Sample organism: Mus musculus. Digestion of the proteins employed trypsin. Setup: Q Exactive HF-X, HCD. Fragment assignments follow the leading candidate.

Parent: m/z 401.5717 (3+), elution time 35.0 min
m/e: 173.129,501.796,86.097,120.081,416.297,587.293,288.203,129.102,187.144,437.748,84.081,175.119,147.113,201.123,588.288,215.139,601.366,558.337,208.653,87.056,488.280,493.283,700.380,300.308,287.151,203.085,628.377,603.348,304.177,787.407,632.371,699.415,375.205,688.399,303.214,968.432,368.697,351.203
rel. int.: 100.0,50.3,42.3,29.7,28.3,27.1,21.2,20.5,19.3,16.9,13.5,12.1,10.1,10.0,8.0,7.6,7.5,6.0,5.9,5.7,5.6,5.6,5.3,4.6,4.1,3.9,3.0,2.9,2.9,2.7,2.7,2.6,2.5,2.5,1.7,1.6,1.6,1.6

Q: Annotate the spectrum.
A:
147.113 y1 +K
303.214 y2 +R
416.297 y3 +L
208.653 y3(2+)
628.377 y5 +PD
699.415 y6 +A
501.796 y8(2+) +FR
558.337 y9(2+) +L
201.123 b2 +SL
787.407 b7
129.102 y1-H2O
493.283 y8-NH3(2+)
173.129 a2
304.177 internal FR
84.081 immonium K-NH3
86.097 immonium L/I
120.081 immonium F

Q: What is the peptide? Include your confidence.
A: {"SLFRAPDLRK": "99%"}

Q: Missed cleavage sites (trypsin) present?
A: 2, C-terminal to R4 and R9.

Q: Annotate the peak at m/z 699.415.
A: Assignment for m/z 699.415: y6, i.e. the last 6 residues (APDLRK), charge 1+.

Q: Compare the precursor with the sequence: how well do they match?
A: That is an error of +0.1 ppm, since the calculated m/z is 401.5717.

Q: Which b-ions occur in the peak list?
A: b2 and b7.